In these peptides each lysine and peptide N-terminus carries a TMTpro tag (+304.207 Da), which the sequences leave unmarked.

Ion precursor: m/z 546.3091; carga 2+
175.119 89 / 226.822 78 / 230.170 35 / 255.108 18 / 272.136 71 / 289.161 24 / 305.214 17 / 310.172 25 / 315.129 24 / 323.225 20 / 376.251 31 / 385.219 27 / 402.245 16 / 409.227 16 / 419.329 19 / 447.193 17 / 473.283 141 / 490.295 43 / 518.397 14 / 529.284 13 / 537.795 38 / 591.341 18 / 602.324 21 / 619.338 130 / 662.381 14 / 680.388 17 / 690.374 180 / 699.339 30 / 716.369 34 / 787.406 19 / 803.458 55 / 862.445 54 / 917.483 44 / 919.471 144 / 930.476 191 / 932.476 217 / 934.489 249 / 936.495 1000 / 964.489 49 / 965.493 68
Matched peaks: 690.374 b4; 473.283 y4; 619.338 b3; 175.119 y1; 272.136 y2-NH3; 803.458 b5; 490.295 b2; 537.795 precursor-NH3^2; 716.369 y6; 376.251 b1; 699.339 y6-NH3; 385.219 y3-NH3; 289.161 y2; 315.129 internal NEA; 602.324 y5; 591.341 a3; 305.214 whole tag; 402.245 y3; 662.381 a4
First choice: ANEAINR (prob. 99%)
PTMs: only the fixed ones
Chemical formula: C39[13C]7H79N13[15N]2O15
Precursor error: -1.8 ppm
Explained intensity: 30%
Order not fixed by the main ion series: none

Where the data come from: The protease here was trypsin. Instrument = Orbitrap Fusion Lumos.